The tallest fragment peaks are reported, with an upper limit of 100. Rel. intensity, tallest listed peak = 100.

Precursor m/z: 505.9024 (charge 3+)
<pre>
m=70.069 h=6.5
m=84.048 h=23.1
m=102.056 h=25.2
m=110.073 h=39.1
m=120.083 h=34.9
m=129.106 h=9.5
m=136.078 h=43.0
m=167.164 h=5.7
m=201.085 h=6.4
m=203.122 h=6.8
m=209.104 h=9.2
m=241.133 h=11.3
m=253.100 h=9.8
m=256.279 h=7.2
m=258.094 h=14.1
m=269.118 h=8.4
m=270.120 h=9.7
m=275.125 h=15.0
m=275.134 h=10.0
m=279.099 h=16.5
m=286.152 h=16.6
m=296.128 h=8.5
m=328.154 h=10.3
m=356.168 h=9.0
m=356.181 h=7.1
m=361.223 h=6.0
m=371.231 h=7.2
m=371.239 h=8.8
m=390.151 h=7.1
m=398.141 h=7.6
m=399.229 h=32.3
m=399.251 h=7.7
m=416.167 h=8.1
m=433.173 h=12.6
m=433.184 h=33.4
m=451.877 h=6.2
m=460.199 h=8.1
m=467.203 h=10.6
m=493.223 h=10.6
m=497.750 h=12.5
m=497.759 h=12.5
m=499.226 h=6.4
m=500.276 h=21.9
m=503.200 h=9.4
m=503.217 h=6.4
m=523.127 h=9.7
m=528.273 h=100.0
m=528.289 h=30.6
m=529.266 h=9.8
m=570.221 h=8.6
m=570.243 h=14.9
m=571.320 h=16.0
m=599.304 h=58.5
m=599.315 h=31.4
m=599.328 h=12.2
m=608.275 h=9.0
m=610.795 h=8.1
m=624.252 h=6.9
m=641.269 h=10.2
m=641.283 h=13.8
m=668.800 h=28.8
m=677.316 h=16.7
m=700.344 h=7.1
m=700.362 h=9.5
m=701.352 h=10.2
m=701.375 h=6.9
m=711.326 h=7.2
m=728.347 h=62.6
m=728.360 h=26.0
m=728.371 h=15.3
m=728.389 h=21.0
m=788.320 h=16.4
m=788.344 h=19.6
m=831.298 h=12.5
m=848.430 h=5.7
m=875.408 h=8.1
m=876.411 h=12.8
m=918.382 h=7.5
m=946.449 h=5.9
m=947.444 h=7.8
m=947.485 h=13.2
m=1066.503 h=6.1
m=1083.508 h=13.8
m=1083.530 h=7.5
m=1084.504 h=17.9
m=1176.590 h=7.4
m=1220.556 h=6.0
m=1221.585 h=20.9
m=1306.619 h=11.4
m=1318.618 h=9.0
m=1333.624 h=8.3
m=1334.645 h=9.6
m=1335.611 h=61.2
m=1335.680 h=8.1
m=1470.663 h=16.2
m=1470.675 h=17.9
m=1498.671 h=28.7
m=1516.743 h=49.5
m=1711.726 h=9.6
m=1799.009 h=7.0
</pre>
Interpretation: RELEAEFAHHNY
P(correct): 0.99
Could also be: nothing close
PTMs: none; Calculated monoisotopic mass: 1514.6902 Da; Explained intensity: 35%; Backbone bonds with an ion: 10 of 11; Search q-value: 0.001; Observed mass: 1514.685 Da
Peak labels:
296.128	y2
433.184	y3
570.243	y4
641.283	y5
788.344	y6
286.152	b2
399.229	b3
528.273	b4
599.315	b5
728.360	b6
946.449	b8
1083.530	b9
610.795	b10++
1334.645	b11
279.099	y2-NH3
624.252	y5-NH3
711.326	b6-NH3
356.168	b6-NH3++
1066.503	b9-NH3
371.239	a3
571.320	a5
700.362	a6
102.056	immonium E
110.073	immonium H
120.083	immonium F
136.078	immonium Y

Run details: Sample origin: Homo sapiens. Sample conditions: strain: LCL 721.220; material: B-lymphoblast cell line; genotype: HLA-B*44:02 with tapasin; extract: MHC class I immunoaffinity purified peptides, acid eluted; fraction: 3. No protease digestion was performed before the peptides were measured. Measured on TripleTOF 5600.